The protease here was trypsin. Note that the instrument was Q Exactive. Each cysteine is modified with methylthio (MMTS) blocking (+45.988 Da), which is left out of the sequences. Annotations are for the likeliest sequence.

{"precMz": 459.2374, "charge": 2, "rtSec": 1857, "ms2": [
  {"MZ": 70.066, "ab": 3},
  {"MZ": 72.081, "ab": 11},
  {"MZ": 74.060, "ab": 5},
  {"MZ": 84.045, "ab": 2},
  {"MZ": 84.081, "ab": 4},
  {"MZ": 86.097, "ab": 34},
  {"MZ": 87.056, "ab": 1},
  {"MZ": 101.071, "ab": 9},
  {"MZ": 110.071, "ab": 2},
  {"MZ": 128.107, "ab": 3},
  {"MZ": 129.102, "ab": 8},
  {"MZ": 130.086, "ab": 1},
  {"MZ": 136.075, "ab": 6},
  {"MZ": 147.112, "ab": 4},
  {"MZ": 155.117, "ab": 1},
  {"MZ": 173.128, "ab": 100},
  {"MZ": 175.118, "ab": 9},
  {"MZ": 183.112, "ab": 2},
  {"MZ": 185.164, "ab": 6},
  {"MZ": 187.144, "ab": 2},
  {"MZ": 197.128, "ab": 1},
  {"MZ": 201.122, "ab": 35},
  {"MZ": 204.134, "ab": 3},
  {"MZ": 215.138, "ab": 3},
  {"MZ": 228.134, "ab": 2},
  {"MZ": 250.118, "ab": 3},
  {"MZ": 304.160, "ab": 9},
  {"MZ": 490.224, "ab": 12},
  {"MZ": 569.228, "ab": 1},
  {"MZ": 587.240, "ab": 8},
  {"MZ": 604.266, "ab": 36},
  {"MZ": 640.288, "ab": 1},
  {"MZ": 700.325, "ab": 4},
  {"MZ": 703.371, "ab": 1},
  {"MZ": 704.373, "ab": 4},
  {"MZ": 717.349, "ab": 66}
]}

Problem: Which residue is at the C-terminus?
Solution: R, that is, arginine.

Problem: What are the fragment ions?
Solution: 175.118 (y1 +R) | 304.160 (y2 +E) | 490.224 (y4 +GE) | 604.266 (y5 +N) | 717.349 (y6 +I) | 201.122 (b2 +TV) | 587.240 (y5-NH3) | 700.325 (y6-NH3) | 183.112 (b2-H2O) | 74.060 (a1) | 173.128 (a2) | 228.134 (int(IN)) | 72.081 (Imm-V) | 84.045 (Imm-E-H2O) | 86.097 (Imm-L/I) | 87.056 (Imm-N)

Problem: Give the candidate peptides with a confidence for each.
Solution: TVINGEER
Probability: 0.99

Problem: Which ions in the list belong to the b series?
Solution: b2.